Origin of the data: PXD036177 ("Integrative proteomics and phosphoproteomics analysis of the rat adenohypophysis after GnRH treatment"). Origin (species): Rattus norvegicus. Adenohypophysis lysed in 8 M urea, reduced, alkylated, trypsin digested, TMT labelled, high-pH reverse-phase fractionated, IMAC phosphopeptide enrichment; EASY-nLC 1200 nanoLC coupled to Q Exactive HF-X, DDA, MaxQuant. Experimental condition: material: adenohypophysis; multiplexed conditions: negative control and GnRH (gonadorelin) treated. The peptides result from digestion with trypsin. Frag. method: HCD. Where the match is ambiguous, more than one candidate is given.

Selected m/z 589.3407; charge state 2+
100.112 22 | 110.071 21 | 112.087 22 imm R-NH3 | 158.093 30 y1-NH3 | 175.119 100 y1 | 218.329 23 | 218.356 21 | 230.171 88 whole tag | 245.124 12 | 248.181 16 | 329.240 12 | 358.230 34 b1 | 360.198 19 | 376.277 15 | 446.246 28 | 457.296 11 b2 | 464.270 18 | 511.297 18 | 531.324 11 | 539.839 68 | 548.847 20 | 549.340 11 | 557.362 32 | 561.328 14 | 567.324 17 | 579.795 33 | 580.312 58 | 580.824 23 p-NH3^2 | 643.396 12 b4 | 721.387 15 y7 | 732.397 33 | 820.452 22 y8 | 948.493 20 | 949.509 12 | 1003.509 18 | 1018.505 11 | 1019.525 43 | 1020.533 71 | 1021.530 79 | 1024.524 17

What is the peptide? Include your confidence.
- (tmt)-QVSVTASTR - high

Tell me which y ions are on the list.
y1, y7 and y8.

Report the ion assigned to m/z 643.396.
m/z 643.396 = b4; the first 4 residues (QVSV), charge 1+.

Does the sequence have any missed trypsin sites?
Missed sites: 0.